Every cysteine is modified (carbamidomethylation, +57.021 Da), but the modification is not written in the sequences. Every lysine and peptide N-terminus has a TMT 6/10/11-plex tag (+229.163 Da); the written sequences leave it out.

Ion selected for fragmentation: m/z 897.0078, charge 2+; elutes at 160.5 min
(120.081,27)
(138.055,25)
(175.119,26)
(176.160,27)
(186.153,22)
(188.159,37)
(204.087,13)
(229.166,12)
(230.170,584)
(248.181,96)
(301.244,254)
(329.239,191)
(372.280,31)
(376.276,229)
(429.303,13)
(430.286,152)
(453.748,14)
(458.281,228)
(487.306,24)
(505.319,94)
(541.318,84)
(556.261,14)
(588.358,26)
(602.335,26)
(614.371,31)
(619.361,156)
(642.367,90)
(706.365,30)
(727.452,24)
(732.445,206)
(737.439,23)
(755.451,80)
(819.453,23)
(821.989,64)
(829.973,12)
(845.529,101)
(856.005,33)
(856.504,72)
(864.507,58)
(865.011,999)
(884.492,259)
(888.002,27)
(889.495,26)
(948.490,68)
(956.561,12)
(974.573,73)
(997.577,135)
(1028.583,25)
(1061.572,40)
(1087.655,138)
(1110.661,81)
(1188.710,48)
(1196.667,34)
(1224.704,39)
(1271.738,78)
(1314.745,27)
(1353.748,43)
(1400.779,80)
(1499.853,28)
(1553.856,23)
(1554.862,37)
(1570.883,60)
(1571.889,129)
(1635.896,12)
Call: VEM[Oxidation]TLEILNEK [very strong]
Modifications: oxidation on M3
Formula: C73[13C]8H139N15[15N]2O25S
Calculated mass: 1792.0058 Da
Intensity explained: 81%
Backbone bonds with an ion: 10 of 10
Source protein: Myoferlin (MYOF, Q9NZM1)
Taxon: Homo sapiens
Order taken from the database: none
Ions assigned:
ion	m/z
y1	376.28
y2	505.32
y3	619.36
y4	732.45
y5	845.53
y6	974.57
y7	1087.66
y8	1188.71
b1	329.24
b2	458.28
b4	706.37
b5	819.45
b6	948.49
b7	1061.57
y2-H2O	487.31
y3-NH3	602.34
y6-H2O	956.56
y9-CH4SO	1271.74
y10-CH4SO	1400.78
b3-CH4SO	541.32
b4-CH4SO	642.37
b5-CH4SO	755.45
b6-CH4SO	884.49
b7-CH4SO	997.58
b8-CH4SO	1110.66
b9-CH4SO	1224.70
b10-CH4SO	1353.75
a1	301.24
a2	430.29
prec-CH4SO++	865.01
prec-H2O++	888.00
tag ion	230.17

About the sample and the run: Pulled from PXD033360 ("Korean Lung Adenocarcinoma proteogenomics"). Species of origin: Homo sapiens. The sample: material: lung tissue; clinical group: never-smoker lung adenocarcinoma without EGFR or ALK alteration; extract: tryptic peptides, high-pH reversed-phase fraction, global proteome; fraction: 23. The protease here was trypsin. Fragmentation: HCD; instrument: Q Exactive.